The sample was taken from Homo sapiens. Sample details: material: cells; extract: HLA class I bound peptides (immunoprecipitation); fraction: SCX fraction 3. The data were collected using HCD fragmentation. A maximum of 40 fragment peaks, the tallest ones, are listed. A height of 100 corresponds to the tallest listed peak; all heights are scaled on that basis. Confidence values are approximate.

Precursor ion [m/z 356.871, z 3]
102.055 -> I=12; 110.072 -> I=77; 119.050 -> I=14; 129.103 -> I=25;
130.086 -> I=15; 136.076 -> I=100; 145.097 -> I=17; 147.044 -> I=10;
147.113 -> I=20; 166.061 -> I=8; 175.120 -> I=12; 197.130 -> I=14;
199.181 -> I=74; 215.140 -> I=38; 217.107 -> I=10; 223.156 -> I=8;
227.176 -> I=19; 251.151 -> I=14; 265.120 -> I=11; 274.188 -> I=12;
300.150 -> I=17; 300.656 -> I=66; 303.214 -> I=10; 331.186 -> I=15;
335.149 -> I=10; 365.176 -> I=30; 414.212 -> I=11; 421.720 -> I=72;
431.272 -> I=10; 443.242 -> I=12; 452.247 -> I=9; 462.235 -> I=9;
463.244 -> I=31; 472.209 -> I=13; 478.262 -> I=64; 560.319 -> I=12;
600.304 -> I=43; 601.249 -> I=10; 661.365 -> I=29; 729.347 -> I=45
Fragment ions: 110.072 imm. H, 199.181 a2+, 421.720 y6++, 300.656 y4++, 478.262 y7++, 729.347 y5+, 600.304 y4+, 463.244 y3+, 365.176 y5++, 129.103 y1-H2O+, 147.113 y1+, 227.176 b2+, 130.086 y1-NH3+, 102.055 imm. E, 303.214 y2+
Peptide call: ILLEHC(+57.02)RK (confidence 0.65); LLLEHC(+57.02)RK (confidence 0.30)
Leucine and isoleucine cannot be told apart here.
Observed mass: 1067.591 Da